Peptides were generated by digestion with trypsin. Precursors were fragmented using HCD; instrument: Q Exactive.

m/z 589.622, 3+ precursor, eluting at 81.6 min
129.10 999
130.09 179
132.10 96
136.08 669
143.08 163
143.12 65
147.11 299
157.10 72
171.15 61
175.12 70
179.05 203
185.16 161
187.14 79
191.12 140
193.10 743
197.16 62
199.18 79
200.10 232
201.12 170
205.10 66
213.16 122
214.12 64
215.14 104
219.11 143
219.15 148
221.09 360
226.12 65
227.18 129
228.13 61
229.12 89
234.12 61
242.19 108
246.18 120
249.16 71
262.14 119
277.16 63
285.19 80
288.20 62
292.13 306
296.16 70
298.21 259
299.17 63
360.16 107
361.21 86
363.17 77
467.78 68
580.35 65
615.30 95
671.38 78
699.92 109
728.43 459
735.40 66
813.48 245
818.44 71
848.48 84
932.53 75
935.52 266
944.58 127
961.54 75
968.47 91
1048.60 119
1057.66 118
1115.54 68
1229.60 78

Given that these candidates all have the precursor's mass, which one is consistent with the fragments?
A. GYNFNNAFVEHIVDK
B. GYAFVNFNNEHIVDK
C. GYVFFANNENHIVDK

Option B.

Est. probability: 99%
Peak labels: 147.11 = y(1) +K | 262.14 = y(2) +D | 361.21 = y(3) +V | 968.47 = y(8) | 1115.54 = y(9) +F | 1229.60 = y(10) +N | 615.30 = y(10)²⁺ | 221.09 = b(2) +GY | 292.13 = b(3) +A | 129.10 = y(1)-H2O | 130.09 = y(1)-NH3 | 193.10 = a(2) | 136.08 = imm(Y)